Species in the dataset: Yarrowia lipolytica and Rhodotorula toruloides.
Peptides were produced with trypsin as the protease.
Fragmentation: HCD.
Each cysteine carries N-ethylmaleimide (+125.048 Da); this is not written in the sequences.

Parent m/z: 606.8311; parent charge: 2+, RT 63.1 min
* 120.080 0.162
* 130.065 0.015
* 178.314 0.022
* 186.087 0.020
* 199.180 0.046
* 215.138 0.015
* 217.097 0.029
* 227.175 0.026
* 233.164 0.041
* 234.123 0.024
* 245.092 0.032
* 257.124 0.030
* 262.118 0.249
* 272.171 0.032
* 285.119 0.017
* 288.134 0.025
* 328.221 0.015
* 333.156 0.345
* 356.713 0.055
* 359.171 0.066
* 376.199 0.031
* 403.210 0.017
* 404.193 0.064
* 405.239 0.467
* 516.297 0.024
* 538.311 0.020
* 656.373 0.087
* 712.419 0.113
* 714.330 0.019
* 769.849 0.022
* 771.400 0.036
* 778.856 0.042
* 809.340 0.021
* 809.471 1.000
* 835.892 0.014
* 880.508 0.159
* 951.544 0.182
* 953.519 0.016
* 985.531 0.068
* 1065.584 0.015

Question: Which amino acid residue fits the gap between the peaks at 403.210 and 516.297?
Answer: A difference of 113.087 is observed; it matches leucine or isoleucine (L/I), residue mass 113.084.

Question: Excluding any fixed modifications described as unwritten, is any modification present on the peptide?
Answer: Modifications to report: none.

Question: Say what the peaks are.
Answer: y2+ +PR at 272.171 | y3+ +M at 403.210 | y4+ +L at 516.297 | y6+ +PV at 712.419 | y6++ at 356.713 | y7+ +P at 809.471 | y7++ at 405.239 | y8+ +A at 880.508 | y9+ +A at 951.544 | y10+ +N at 1065.584 | b2+ +FN at 262.118 | b3+ +A at 333.156 | b4+ +A at 404.193 | b2-NH3+ at 245.092 | a2+ at 234.123 | a4+ at 376.199 | internal NA at 186.087 | internal NAA at 257.124 | imm(F) at 120.080

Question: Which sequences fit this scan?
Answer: FNAAPPVLMPR
Conf.: 0.99

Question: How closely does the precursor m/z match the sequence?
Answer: The expected m/z is 606.8315, making the error -0.7 ppm.